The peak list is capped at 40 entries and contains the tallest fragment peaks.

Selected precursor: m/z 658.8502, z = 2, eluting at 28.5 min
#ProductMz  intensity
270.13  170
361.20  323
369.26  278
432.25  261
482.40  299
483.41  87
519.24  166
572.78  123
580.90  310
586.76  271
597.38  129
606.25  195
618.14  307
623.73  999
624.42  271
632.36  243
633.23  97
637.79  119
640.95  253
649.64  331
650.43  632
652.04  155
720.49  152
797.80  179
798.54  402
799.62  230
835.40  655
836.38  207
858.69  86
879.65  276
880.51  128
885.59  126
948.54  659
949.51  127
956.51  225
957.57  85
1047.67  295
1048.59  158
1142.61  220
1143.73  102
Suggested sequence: GVIVIDNSSAWR
How sure: 99%
Runners-up: -
PTMs: none; Elemental formula: C58H93N17O18; Monoisotopic mass: 1315.6884 Da; Bond coverage: 10 of 11; Observed mass: 1315.686 Da; Stretches of unproven order: G1-V2
Fragment assignments: b3 = 270.13; y2 = 361.20; b4 = 369.26; y3 = 432.25; b5 = 482.40; b5 isotope = 483.41; y4 = 519.24; y10(2+) = 580.90; b6 = 597.38; y5 = 606.25; p-H2O(2+) = 649.64; y6 = 720.49; b8 = 798.54; b8 isotope = 799.62; y7 = 835.40; y7 isotope = 836.38; b9 = 885.59; y8 = 948.54; y8 isotope = 949.51; b10 = 956.51; b10 isotope = 957.57; y9 = 1047.67; y9 isotope = 1048.59; b11 = 1142.61; b11 isotope = 1143.73

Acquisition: Sample organism: Eubacterium limosum. The study asks which enzymes let the human gut acetogen Eubacterium limosum demethylate proline betaine to N-methyl proline. Cells grown on defined medium with proline betaine were profiled by proteomics, and the proteomes were compared with lactate-grown cells to find the proline betaine:tetrahydrofolate methyltransferase system. The sample: strain: ATCC 8486; material: cells; medium: defined medium with 50 mM proline betaine; treatment: growth substrate proline betaine. Proteolysis: trypsin. Which instrument? Orbitrap Fusion. The fragment scans are low resolution (about ±0.5 m/z).